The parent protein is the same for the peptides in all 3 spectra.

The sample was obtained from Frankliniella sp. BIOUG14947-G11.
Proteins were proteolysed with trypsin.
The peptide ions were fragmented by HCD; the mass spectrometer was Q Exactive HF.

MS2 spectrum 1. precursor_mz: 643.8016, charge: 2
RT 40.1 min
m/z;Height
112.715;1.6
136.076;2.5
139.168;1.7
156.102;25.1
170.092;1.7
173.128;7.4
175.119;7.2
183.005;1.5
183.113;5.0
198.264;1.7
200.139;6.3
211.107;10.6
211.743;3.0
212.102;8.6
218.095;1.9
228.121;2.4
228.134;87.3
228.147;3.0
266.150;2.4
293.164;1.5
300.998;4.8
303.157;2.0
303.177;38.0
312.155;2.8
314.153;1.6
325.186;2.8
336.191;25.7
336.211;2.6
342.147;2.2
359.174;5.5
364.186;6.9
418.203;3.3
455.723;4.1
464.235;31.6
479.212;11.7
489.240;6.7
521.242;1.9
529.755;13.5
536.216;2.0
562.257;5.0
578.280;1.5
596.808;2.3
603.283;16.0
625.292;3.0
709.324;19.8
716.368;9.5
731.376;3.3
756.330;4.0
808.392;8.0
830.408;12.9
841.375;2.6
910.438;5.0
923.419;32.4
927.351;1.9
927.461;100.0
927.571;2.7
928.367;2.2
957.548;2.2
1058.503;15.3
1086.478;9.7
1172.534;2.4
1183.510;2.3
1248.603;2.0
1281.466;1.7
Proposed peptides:
#1 K[+72.0211]YDVFNSADR (90%)
Marked peaks: imm Y (136.076); a1 (173.128); y1 (175.119); a2 (336.191); b2 (364.186); b3 (479.212); y5 (562.257); b4 (578.280); y6 (709.324); y7 (808.392); y8 (923.419); y9 (1086.478)

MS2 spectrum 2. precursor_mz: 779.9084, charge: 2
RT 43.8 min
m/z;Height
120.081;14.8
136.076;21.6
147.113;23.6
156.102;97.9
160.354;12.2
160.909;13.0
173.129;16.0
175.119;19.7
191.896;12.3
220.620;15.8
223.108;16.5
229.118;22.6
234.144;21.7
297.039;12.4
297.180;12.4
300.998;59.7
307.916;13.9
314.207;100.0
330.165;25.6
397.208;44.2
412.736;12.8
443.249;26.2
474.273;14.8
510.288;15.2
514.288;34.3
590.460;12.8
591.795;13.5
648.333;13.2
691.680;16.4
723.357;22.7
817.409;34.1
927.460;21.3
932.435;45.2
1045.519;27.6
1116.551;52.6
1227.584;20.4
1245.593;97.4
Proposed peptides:
#1 IK[+72.0211]EAIDSGYIYSK (90%)
Marked peaks: imm Y (136.076); y1 (147.113); ID internal (229.118); y2 (234.144); b2-NH3 (297.180); b2 (314.207); K[+72.0211]E internal (330.165); y3 (397.208); b3 (443.249); y4 (510.288); b4 (514.288); y12++ (723.357); y7 (817.409); y8 (932.435); y9 (1045.519); y10 (1116.551); y11-H2O (1227.584); y11 (1245.593)

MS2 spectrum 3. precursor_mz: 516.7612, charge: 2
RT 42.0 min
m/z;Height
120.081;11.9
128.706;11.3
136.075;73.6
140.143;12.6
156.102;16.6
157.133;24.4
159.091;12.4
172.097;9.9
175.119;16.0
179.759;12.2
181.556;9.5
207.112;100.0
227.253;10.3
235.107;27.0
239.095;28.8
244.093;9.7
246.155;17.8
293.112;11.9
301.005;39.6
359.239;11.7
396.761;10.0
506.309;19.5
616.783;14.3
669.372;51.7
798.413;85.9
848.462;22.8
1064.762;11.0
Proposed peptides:
#1 AYEYFIAR (99%)
Marked peaks: imm F (120.081); imm Y (136.075); y1 (175.119); a2 (207.112); b2 (235.107); y2 (246.155); YE internal (293.112); y3 (359.239); y4 (506.309); y5 (669.372); y6 (798.413)

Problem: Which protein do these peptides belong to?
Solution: Allergen Cr-PI-like (LOC113208947, A0A6J1SMP2, Frankliniella occidentalis).

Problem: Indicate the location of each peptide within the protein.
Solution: KYDVFNSADR (224-233), AYEYFIAR (239-246), IKEAIDSGYIYSK (492-504).

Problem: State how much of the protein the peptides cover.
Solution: That is 31 of 884 residues, so 4%.